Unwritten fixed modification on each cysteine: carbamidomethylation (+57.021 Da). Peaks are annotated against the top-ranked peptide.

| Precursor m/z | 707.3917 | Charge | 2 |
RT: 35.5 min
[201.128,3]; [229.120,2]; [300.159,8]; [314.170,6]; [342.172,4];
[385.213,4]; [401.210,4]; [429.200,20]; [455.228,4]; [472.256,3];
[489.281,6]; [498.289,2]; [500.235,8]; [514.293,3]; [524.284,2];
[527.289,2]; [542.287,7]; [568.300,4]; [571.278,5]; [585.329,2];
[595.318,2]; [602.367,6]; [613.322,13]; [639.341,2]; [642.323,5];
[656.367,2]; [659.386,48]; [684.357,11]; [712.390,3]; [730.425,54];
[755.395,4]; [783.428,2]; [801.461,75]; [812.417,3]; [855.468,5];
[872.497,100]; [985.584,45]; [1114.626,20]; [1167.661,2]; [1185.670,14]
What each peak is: 489.28 y4; 602.37 y5 +I; 659.39 y6 +G; 730.43 y7 +A; 801.46 y8 +A; 872.50 y9 +A; 985.58 y10 +L; 1114.63 y11 +E; 1185.67 y12 +A; 229.12 b2 +DI; 300.16 b3 +A; 429.20 b4 +E; 542.29 b5 +L; 613.32 b6 +A; 684.36 b7 +A; 755.40 b8 +A; 812.42 b9 +G; 472.26 y4-NH3; 855.47 y9-NH3; 1167.66 y12-H2O; 595.32 b6-H2O; 514.29 a5; 585.33 a6; 656.37 a7; 314.17 IAE internal; 385.21 AELA internal
Peptide call: DIAELAAAGINSLR
Certainty: confident
Modified residues: none
Molecular formula: C60H104N18O21
Matched intensity: 90%
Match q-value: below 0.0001
Stretches of unproven order: D1-I2, N11-R14

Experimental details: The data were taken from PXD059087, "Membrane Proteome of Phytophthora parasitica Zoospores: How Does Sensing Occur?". Species: Phytophthora nicotianae. Peptides were generated by digestion with trypsin. Mass spectrometer used: timsTOF Pro.